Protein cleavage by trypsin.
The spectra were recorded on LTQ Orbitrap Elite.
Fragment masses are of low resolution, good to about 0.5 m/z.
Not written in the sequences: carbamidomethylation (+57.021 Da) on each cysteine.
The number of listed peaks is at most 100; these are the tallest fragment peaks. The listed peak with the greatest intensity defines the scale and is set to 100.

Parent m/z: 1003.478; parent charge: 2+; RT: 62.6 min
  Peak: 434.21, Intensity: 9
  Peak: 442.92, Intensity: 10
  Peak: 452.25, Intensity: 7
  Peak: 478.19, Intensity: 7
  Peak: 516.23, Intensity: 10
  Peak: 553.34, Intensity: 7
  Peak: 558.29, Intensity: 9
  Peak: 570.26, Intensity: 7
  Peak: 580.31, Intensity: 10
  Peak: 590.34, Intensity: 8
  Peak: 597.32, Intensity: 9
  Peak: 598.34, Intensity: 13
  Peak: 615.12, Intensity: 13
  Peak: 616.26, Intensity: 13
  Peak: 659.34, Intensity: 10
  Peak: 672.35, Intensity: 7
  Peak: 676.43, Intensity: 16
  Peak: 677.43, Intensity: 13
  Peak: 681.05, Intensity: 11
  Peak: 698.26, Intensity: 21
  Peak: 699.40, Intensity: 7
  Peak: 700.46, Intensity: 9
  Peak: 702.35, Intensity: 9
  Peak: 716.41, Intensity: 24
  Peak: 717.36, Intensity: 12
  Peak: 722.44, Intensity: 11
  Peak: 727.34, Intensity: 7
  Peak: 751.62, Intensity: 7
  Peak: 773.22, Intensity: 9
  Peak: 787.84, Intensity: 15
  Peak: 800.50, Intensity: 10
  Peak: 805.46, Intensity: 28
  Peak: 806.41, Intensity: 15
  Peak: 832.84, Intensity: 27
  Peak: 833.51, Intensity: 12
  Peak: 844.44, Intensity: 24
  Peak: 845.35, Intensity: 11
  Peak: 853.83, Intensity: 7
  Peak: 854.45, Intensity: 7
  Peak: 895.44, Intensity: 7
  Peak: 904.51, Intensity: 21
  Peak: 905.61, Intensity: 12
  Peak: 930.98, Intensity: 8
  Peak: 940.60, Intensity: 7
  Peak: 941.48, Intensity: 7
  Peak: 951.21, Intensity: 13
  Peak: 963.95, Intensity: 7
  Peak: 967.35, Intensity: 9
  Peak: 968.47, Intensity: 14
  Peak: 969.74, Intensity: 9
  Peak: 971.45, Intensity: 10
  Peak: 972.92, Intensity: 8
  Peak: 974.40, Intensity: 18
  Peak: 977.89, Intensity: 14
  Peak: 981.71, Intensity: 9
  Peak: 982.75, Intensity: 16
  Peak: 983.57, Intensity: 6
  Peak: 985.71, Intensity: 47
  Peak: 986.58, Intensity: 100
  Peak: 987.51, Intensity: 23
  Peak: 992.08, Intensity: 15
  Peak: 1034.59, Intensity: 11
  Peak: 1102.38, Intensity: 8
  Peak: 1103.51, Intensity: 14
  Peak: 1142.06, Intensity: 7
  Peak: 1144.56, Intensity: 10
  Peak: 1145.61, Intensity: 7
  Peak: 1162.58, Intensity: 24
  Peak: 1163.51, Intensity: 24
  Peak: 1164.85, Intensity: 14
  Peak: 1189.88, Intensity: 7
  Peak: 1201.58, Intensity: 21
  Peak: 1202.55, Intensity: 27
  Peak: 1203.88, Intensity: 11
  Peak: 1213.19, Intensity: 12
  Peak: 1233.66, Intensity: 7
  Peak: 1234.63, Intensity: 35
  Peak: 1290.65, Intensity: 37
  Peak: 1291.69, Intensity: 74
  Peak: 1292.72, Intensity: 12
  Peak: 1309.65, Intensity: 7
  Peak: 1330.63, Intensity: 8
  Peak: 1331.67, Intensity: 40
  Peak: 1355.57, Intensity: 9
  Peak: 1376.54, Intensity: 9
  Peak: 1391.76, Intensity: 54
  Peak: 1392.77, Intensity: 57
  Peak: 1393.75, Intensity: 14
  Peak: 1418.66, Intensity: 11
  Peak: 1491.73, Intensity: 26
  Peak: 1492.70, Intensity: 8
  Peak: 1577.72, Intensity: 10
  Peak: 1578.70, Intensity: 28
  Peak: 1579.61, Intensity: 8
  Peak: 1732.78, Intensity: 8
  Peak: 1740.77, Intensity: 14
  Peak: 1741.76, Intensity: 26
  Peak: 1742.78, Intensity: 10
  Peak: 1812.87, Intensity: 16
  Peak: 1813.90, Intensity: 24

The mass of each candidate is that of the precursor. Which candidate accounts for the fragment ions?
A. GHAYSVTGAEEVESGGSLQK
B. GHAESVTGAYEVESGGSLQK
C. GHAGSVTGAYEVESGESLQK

Answer: A, GHAYSVTGAEEVESGGSLQK.

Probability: 99%
Fragment assignments:
1392.77 → y14 isotope
1391.76 → y14
1290.65 → y13
805.46 → y8
1162.58 → y11
844.44 → b9
716.41 → b7
698.26 → b7-H2O
904.51 → y9
1201.58 → b12
676.43 → y7
806.41 → y8 isotope
1740.77 → y17
717.36 → b7 isotope
905.61 → y9 isotope
845.35 → b9 isotope
516.23 → b5
1577.72 → y16
1144.56 → y11-H2O
659.34 → y7-NH3
597.32 → b6-H2O
1102.38 → b11
1330.63 → b13
1233.66 → y12
699.40 → b7-H2O isotope